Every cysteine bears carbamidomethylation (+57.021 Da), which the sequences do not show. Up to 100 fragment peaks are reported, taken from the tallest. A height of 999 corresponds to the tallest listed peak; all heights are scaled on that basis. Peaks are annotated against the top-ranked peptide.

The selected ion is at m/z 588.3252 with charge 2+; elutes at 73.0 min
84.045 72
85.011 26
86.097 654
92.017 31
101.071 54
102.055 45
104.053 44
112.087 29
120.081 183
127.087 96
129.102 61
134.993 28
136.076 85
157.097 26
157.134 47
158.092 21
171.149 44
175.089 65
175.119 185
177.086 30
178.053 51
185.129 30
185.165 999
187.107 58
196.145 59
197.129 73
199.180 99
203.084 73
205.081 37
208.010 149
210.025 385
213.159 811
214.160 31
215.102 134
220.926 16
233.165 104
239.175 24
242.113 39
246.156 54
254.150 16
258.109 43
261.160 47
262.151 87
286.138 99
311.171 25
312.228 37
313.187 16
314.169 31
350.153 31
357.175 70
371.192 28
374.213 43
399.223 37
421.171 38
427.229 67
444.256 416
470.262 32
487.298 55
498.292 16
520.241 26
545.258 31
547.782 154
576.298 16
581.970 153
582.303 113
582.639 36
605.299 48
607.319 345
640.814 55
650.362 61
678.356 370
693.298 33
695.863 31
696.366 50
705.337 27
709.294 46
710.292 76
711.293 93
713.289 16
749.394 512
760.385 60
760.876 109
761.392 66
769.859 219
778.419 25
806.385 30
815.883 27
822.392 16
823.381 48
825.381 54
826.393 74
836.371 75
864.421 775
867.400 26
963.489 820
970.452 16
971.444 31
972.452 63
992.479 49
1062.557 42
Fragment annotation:
a2	185.17
y9	963.49
b2	213.16
y8	864.42
Imm-L/I	86.10
y7	749.39
y4	444.26
y6	678.36
y5	607.32
y1	175.12
int. VD	215.10
int. VDA	286.14
Imm-Y	136.08
int. VDAA	357.18
y4-17	427.23
int. VD-28	187.11
y2	246.16
int. DAA	258.11
y10	1062.56
int. DAAY	421.17
b3	312.23
int. VVD	314.17
b2 iso1	214.16
Imm-R-17	112.09
y1-17	158.09
b5	498.29
Ranking:
1. LVVDAAYPTAR (confidence 99%)
PTMs: none
Error: +1.0 ppm
Cleavages seen: 9 of 10
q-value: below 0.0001
Protein match: Probable transcriptional regulator (PA3225, Q9HZ15)
Taxon: Pseudomonas aeruginosa
Precursor neutral mass: 1174.636 Da
Stretches of unproven order: P8-T9

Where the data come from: The origin of the sample is Pseudomonas aeruginosa PAO1. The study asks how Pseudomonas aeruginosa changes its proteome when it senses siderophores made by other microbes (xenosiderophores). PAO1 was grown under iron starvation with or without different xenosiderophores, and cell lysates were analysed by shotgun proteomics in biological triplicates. Recorded for this sample: strain: PAO1; material: cell lysate; medium: iron-starvation medium. Cleavage enzyme: trypsin. Recorded on Q Exactive.